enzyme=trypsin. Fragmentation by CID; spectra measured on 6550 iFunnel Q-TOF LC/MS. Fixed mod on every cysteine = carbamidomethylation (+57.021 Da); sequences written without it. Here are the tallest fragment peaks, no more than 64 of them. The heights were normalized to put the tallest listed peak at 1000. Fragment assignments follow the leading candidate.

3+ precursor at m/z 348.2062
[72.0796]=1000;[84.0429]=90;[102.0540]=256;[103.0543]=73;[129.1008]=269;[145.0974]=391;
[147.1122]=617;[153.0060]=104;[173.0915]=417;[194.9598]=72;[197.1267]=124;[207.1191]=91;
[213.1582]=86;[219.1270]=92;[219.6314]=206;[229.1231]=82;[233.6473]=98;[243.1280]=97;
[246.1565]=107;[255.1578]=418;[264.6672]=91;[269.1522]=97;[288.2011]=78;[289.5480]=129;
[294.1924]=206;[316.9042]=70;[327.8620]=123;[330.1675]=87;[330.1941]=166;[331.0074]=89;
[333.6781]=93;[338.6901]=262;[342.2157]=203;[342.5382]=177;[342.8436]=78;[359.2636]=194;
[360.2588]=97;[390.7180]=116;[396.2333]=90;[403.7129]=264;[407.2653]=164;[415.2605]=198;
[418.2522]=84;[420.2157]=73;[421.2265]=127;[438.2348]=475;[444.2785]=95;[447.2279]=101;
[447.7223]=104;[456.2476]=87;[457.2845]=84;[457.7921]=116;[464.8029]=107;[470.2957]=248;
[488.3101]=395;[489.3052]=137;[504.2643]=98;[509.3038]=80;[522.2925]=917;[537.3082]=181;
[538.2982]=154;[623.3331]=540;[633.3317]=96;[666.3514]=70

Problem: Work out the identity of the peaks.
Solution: [(147.1122, "y1"), (359.2636, "y3"), (488.3101, "y4"), (294.1924, "y5(2+)"), (457.2845, "y8(2+)"), (456.2476, "b4"), (129.1008, "y1-H2O"), (470.2957, "y4-H2O"), (438.2348, "b4-H2O"), (537.3082, "b5-H2O"), (269.1522, "b5-H2O(2+)"), (666.3514, "b6-H2O"), (333.6781, "b6-H2O(2+)"), (390.7180, "b7-NH3(2+)"), (102.0540, "a1"), (342.5382, "precursor-NH3(3+)"), (330.1675, "int. TVE"), (72.0796, "imm(V)"), (84.0429, "imm(E-H2O)")]

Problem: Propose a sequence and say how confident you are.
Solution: EKPTVELVK - 90%